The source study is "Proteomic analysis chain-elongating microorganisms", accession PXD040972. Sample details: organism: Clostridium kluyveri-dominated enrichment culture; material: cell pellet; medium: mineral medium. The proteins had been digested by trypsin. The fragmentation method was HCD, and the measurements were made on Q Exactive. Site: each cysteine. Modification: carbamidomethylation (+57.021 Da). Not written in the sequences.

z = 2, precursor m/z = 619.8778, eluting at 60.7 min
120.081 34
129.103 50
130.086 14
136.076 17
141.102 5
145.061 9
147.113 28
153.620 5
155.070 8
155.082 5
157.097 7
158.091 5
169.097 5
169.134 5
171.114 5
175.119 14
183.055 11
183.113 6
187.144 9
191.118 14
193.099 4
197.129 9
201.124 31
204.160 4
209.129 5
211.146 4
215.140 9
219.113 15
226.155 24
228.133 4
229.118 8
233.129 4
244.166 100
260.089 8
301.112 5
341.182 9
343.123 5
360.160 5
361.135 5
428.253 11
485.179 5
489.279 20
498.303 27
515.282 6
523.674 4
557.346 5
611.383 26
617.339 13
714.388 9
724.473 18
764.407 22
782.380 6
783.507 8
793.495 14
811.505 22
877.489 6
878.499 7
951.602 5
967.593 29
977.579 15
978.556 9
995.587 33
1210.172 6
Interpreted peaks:
| m/z | ion |
|---|---|
| 129.10 | y1-H2O |
| 130.09 | y1-NH3 |
| 147.11 | y1 |
| 226.16 | y2-H2O |
| 244.17 | y2 |
| 428.25 | y4 |
| 498.30 | b4 |
| 515.28 | y5 |
| 611.38 | b5 |
| 724.47 | b6 |
| 783.51 | a7 |
| 793.50 | b7-H2O |
| 811.51 | b7 |
| 967.59 | a9 |
| 977.58 | b9-H2O |
| 978.56 | b9-NH3 |
| 995.59 | b9 |
Rank 1: RLIDIISPSPK
Confidence: 99%
Competing matches: none in contention
Elemental formula: C56H99N15O16; Monoisotopic mass: 1237.7394 Da; Matched intensity: 52%; Backbone bonds with an ion: 6 of 10; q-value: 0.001; Neutral mass: 1237.741 Da; Order taken from the database: R1-D4, P8-S9